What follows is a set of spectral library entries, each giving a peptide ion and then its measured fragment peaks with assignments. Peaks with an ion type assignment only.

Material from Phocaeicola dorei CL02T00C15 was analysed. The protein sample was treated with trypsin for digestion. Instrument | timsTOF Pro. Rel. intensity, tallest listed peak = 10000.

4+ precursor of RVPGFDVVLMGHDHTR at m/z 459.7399
314.170 ... 830 <internal DVV>
333.159 ... 1670 <y5^2+>
361.668 ... 625 <y6^2+>
395.214 ... 488 <y3-H2O>
410.251 ... 3164 <b4>
413.226 ... 1714 <y3>
427.192 ... 4102 <y7^2+>
483.730 ... 4316 <y8^2+>
511.224 ... 586 <y4-NH3>
524.760 ... 503 <y9-NH3^2+>
528.251 ... 3018 <y4>
529.323 ... 2261 <a5>
533.269 ... 3174 <y9^2+>
557.318 ... 2129 <b5>
640.322 ... 698 <y11^2+>
665.314 ... 991 <y5>
672.345 ... 10000 <b6>
722.330 ... 5527 <y6>
743.420 ... 991 <a7>
771.418 ... 1719 <b7>
853.374 ... 1841 <y7>
870.482 ... 659 <b8>
966.455 ... 732 <y8>
Assignment confidence: 0.99